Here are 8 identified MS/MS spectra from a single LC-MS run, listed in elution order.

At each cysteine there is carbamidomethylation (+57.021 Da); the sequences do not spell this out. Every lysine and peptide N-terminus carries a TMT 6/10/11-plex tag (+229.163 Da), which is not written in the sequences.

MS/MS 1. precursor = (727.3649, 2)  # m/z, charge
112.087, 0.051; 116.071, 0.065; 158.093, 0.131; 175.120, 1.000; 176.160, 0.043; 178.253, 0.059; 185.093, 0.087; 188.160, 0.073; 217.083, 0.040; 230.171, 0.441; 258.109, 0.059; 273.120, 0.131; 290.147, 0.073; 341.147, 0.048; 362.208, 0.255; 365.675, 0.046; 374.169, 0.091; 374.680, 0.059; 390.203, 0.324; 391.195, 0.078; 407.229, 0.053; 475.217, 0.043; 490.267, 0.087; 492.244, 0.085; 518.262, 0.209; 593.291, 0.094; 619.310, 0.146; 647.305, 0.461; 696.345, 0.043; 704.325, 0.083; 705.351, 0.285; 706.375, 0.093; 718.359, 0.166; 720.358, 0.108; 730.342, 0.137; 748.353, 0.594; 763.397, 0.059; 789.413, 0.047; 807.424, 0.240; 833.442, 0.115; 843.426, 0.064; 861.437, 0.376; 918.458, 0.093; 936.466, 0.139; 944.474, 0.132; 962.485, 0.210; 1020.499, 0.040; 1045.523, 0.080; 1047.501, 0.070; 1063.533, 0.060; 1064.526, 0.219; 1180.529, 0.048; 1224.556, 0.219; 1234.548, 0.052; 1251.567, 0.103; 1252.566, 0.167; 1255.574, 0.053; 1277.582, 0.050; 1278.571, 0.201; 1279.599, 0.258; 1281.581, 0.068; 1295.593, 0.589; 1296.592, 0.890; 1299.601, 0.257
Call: CQETLTTTDR - very high
Precursor mass error: +4.9 ppm; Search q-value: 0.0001
Peak annotations:
- 175.120: y1
- 290.147: y2
- 391.195: y3
- 492.244: y4
- 593.291: y5
- 706.375: y6
- 807.424: y7
- 936.466: y8
- 1064.526: y9
- 390.203: b1
- 518.262: b2
- 647.305: b3
- 748.353: b4
- 861.437: b5
- 962.485: b6
- 1063.533: b7
- 1279.599: b9
- 158.093: y1-NH3
- 273.120: y2-NH3
- 374.169: y3-NH3
- 475.217: y4-NH3
- 789.413: y7-H2O
- 918.458: y8-H2O
- 1047.501: y9-NH3
- 730.342: b4-H2O
- 843.426: b5-H2O
- 944.474: b6-H2O
- 1045.523: b7-H2O
- 362.208: a1
- 490.267: a2
- 619.310: a3
- 720.358: a4
- 833.442: a5
- 718.359: prec-H2O++
- 217.083: internal TD
- 258.109: internal QE
- 112.087: immonium R-NH3
- 230.171: tag ion

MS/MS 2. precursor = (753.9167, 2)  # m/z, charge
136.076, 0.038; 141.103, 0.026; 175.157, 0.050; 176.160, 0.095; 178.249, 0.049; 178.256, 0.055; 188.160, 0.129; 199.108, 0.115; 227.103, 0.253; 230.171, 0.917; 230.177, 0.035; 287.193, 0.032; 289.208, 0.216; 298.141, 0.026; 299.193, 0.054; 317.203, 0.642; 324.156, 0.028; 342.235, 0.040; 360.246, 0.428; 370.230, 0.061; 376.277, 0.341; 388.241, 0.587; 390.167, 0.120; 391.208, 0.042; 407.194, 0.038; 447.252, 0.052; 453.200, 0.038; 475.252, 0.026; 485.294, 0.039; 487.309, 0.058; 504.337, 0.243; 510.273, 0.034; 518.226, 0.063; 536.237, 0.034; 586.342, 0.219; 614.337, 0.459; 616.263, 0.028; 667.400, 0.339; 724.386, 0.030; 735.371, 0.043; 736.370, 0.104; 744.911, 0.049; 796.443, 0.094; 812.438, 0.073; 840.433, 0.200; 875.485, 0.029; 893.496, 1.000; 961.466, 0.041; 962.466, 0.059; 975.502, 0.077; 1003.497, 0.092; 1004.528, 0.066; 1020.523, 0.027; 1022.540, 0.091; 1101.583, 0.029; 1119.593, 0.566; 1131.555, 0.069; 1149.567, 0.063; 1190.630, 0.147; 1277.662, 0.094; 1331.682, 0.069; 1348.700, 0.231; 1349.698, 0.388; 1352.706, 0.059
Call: SAPEPEYQK - very high
Precursor mass error: +3.8 ppm; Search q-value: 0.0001
Peak annotations:
- 376.277: y1
- 504.337: y2
- 667.400: y3
- 796.443: y4
- 893.496: y5
- 447.252: y5++
- 1022.540: y6
- 1119.593: y7
- 1190.630: y8
- 317.203: b1
- 388.241: b2
- 485.294: b3
- 614.337: b4
- 840.433: b6
- 1003.497: b7
- 1131.555: b8
- 487.309: y2-NH3
- 875.485: y5-H2O
- 1004.528: y6-H2O
- 1101.583: y7-H2O
- 370.230: b2-H2O
- 289.208: a1
- 360.246: a2
- 586.342: a4
- 812.438: a6
- 975.502: a7
- 744.911: prec-H2O++
- 199.108: internal PE-CO
- 227.103: internal PE
- 298.141: internal APE
- 324.156: internal PEP
- 390.167: internal PEY
- 453.200: internal PEPE
- 518.226: internal PEYQ
- 616.263: internal PEPEY
- 136.076: immonium Y
- 230.171: tag ion

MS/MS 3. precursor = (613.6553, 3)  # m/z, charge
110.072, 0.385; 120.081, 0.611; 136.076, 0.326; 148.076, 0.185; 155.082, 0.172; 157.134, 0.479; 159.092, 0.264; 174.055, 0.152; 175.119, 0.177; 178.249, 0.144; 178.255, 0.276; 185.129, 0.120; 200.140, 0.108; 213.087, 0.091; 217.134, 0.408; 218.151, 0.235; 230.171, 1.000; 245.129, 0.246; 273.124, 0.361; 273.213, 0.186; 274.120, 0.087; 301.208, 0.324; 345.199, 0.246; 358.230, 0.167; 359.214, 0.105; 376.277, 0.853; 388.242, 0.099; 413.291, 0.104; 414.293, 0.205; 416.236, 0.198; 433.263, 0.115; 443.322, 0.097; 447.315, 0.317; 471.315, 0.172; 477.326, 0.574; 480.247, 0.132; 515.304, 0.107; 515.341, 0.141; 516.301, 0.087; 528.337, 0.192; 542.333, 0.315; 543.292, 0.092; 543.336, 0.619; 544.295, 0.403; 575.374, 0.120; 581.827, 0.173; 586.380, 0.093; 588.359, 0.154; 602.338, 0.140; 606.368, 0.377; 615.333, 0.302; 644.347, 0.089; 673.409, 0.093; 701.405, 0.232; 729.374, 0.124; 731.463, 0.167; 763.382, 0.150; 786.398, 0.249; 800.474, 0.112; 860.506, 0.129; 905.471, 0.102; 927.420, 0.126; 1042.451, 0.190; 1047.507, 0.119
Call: DAQANGFNWETK - very high
Precursor mass error: +4.1 ppm; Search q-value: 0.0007
Peak annotations:
- 376.277: y1
- 477.326: y2
- 606.368: y3
- 345.199: b1
- 416.236: b2
- 544.295: b3
- 615.333: b4
- 729.374: b5
- 786.398: b6
- 1047.507: b8
- 588.359: y3-H2O
- 388.242: a2
- 516.301: a3
- 120.081: immonium F
- 159.092: immonium W
- 230.171: tag ion

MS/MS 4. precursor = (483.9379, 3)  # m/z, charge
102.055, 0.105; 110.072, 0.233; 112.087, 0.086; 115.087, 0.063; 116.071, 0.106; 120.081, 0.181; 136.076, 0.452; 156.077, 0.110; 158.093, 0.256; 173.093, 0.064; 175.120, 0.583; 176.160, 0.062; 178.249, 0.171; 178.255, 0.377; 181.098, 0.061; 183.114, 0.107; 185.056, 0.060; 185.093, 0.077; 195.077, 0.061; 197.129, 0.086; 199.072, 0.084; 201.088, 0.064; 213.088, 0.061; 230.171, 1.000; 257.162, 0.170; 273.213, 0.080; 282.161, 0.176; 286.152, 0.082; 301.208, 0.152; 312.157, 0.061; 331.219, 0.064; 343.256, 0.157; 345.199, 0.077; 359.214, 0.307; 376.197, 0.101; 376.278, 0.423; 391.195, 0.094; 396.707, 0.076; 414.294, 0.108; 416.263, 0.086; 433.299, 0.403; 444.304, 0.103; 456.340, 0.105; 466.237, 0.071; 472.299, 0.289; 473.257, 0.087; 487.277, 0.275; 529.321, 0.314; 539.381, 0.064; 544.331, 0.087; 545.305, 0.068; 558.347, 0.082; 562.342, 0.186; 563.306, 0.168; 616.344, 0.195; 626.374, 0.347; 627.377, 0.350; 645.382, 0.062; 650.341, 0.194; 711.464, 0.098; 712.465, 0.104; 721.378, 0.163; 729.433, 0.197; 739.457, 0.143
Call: AADYAIAEIQR - very high
Precursor mass error: +6.4 ppm; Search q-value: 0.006
Peak annotations:
- 175.120: y1
- 416.263: y3
- 545.305: y4
- 616.344: y5
- 729.433: y6
- 301.208: b1
- 487.277: b3
- 650.341: b4
- 721.378: b5
- 158.093: y1-NH3
- 286.152: y2-NH3
- 473.257: y8-H2O++
- 273.213: a1
- 102.055: immonium E
- 112.087: immonium R-NH3
- 136.076: immonium Y
- 230.171: tag ion

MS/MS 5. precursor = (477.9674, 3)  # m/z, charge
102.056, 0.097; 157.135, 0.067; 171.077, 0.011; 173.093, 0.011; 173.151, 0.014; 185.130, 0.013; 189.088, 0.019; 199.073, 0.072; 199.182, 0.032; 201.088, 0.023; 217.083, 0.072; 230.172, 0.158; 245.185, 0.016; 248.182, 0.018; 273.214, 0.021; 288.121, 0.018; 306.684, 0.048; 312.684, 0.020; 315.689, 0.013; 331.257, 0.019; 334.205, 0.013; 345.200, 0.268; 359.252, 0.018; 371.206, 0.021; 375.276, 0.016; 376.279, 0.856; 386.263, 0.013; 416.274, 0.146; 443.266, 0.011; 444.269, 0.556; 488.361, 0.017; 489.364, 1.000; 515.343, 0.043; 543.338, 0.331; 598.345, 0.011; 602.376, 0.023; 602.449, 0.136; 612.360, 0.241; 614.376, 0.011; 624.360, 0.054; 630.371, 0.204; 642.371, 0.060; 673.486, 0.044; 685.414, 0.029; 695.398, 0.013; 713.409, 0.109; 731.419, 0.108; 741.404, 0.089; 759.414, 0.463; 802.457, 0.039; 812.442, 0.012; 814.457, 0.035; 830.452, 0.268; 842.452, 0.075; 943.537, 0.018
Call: DVVSEAILK - very high
Precursor mass error: +3.7 ppm; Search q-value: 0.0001
Peak annotations:
- 376.279: y1
- 489.364: y2
- 245.185: y2++
- 602.449: y3
- 673.486: y4
- 345.200: b1
- 444.269: b2
- 543.338: b3
- 630.371: b4
- 759.414: b5
- 830.452: b6
- 943.537: b7
- 359.252: y1-NH3
- 612.360: b4-H2O
- 741.404: b5-H2O
- 812.442: b6-H2O
- 416.274: a2
- 515.343: a3
- 602.376: a4
- 731.419: a5
- 802.457: a6
- 157.135: internal AI-CO
- 173.093: internal EA-CO
- 185.130: internal AI
- 189.088: internal SE-CO
- 199.073: internal SE-H2O
- 201.088: internal EA
- 217.083: internal SE
- 288.121: internal SEA
- 102.056: immonium E
- 230.172: tag ion

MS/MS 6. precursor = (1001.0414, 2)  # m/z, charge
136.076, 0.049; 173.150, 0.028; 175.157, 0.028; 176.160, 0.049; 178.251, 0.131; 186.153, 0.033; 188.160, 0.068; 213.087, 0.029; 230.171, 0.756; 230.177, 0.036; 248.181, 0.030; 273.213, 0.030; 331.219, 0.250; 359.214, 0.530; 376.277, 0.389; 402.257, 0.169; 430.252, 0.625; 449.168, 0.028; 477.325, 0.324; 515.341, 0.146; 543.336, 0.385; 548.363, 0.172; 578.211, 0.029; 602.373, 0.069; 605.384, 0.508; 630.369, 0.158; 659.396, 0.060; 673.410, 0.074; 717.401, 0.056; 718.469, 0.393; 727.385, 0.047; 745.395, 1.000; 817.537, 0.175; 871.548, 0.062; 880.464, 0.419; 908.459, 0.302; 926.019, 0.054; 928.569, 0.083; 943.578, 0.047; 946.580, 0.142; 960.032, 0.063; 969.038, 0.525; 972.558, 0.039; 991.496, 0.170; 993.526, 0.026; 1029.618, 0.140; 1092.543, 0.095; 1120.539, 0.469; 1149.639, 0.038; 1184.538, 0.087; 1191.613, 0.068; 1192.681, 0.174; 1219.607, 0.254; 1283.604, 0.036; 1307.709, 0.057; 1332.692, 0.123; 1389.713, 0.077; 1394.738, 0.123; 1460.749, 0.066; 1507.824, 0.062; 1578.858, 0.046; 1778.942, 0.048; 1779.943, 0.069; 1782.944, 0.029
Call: EALSDYM[+15.9949]EVLGATK - very high
Precursor mass error: +7.0 ppm; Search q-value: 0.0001
Peak annotations:
- 376.277: y1
- 477.325: y2
- 548.363: y3
- 605.384: y4
- 718.469: y5
- 817.537: y6
- 946.580: y7
- 359.214: b1
- 430.252: b2
- 543.336: b3
- 630.369: b4
- 745.395: b5
- 908.459: b6
- 1184.538: b8
- 1283.604: b9
- 928.569: y7-H2O
- 1029.618: y8-CH4SO
- 1192.681: y9-CH4SO
- 1307.709: y10-CH4SO
- 1394.738: y11-CH4SO
- 1507.824: y12-CH4SO
- 1578.858: y13-CH4SO
- 727.385: b5-H2O
- 991.496: b7-CH4SO
- 1120.539: b8-CH4SO
- 1219.607: b9-CH4SO
- 1332.692: b10-CH4SO
- 1389.713: b11-CH4SO
- 1460.749: b12-CH4SO
- 331.219: a1
- 402.257: a2
- 515.341: a3
- 602.373: a4
- 717.401: a5
- 880.464: a6
- 969.038: prec-CH4SO++
- 136.076: immonium Y
- 230.171: tag ion

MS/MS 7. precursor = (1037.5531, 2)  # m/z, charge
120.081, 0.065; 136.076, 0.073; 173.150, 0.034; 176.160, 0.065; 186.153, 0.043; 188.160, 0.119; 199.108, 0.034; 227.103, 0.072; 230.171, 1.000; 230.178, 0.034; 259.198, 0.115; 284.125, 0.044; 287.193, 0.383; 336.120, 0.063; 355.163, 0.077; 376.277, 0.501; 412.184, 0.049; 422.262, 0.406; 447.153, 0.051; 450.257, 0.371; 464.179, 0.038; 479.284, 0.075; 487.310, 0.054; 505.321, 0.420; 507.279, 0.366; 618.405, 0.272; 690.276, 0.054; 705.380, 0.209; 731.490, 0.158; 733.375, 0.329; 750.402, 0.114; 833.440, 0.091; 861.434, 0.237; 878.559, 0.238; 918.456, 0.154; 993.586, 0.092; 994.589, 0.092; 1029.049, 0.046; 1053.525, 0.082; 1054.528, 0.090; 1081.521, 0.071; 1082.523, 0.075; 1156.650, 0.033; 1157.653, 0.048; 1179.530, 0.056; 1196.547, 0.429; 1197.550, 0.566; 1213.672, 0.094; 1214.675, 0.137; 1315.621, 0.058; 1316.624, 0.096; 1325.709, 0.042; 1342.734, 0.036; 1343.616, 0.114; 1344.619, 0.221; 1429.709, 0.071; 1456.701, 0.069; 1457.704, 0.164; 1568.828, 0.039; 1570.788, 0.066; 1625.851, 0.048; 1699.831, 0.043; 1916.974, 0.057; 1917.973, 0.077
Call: GYGPEQGYDFLIEK - very high
Precursor mass error: +4.4 ppm; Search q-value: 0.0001
Peak annotations:
- 376.277: y1
- 505.321: y2
- 618.405: y3
- 731.490: y4
- 878.559: y5
- 993.586: y6
- 1156.650: y7
- 1213.672: y8
- 287.193: b1
- 450.257: b2
- 507.279: b3
- 733.375: b5
- 861.434: b6
- 918.456: b7
- 1081.521: b8
- 1196.547: b9
- 1343.616: b10
- 1456.701: b11
- 487.310: y2-H2O
- 1179.530: b9-NH3
- 259.198: a1
- 422.262: a2
- 479.284: a3
- 705.380: a5
- 833.440: a6
- 1053.525: a8
- 1315.621: a10
- 1029.049: prec-NH3++
- 199.108: internal PE-CO
- 227.103: internal PE
- 284.125: internal GPE
- 336.120: internal GYD
- 355.163: internal PEQ
- 412.184: internal GPEQ
- 464.179: internal QGYD
- 690.276: internal PEQGYD
- 120.081: immonium F
- 136.076: immonium Y
- 230.171: tag ion
- 994.589: y6 13C
- 1054.528: a8 13C
- 1082.523: b8 13C
- 1197.550: b9 13C
- 1214.675: y8 13C

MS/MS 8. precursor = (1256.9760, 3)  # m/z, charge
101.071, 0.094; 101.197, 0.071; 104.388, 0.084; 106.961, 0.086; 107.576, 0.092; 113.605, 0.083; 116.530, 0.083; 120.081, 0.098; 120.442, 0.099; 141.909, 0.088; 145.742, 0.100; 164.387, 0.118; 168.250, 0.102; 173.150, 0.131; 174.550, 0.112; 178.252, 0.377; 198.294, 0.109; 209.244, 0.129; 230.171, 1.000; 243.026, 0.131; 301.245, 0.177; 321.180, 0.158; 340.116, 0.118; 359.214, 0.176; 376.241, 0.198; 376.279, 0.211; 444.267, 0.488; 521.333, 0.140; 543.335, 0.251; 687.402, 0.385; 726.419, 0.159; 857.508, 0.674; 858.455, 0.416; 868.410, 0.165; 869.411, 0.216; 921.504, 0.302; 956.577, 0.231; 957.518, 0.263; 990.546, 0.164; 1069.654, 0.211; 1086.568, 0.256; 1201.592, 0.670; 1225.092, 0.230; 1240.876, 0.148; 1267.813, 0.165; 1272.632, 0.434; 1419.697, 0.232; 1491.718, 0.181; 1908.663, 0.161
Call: VDVSNNVEDAFSM[+15.9949]QIGANSGQNILVGINNM[+15.9949]K - high
Precursor mass error: +5.2 ppm; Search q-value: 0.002
Peak annotations:
- 376.279: y1
- 921.504: y6
- 444.267: b2
- 543.335: b3
- 858.455: b6
- 957.518: b7
- 1086.568: b8
- 1201.592: b9
- 1272.632: b10
- 1419.697: b11
- 687.402: y4-CH4SO
- 857.508: y6-CH4SO
- 956.577: y7-CH4SO
- 1069.654: y8-CH4SO
- 301.245: a1
- 101.071: immonium Q
- 120.081: immonium F
- 230.171: tag ion

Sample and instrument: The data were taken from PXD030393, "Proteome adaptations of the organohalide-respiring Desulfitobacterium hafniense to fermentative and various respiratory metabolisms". In terms of species, the sample is from Desulfitobacterium hafniense DCB-2. Sample details: strain: DCB-2; material: cells; extract: OFF-Gel peptide fraction; fraction: 01. Proteolysis: trypsin. The fragmentation method was HCD, and the measurements were made on Orbitrap Fusion Lumos.